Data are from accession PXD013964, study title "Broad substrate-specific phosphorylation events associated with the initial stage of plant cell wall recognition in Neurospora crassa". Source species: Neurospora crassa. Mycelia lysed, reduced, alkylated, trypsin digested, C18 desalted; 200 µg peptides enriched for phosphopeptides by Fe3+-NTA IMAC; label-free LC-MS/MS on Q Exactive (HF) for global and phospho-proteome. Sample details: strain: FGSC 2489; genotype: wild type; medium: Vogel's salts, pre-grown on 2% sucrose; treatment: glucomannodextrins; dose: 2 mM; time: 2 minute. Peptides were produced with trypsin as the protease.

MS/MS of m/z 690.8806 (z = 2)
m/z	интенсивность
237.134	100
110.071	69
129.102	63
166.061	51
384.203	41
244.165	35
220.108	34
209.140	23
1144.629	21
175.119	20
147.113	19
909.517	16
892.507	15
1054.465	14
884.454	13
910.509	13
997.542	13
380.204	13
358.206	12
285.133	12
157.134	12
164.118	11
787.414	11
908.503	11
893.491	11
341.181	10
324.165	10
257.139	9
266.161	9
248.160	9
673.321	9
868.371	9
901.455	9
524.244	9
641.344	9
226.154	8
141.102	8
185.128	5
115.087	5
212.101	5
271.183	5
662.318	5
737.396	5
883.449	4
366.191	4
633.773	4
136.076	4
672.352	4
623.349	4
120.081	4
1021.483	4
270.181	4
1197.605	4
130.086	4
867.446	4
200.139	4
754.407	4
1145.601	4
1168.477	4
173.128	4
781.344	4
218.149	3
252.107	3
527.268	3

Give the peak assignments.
[(147.113, "y1 +K"), (244.165, "y2 +P"), (358.206, "y3 +N"), (737.396, "y6 +NHK"), (997.542, "y8 +IF"), (1144.629, "y9 +F"), (641.344, "y10++ +H"), (237.134, "b2 +VH"), (384.203, "b3 +F"), (129.102, "y1-H2O"), (130.086, "y1-NH3"), (226.154, "y2-H2O"), (341.181, "y3-NH3"), (867.446, "y7-NH3"), (366.191, "b3-H2O"), (209.140, "a2"), (212.101, "internal-NP"), (252.107, "internal-NH"), (257.139, "internal-HF-CO"), (266.161, "internal-HK"), (285.133, "internal-HF"), (380.204, "internal-NHK"), (527.268, "internal-FNHK"), (110.071, "imm H"), (120.081, "imm F")]

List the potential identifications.
VHFIFNHKNPK [secure, 99%]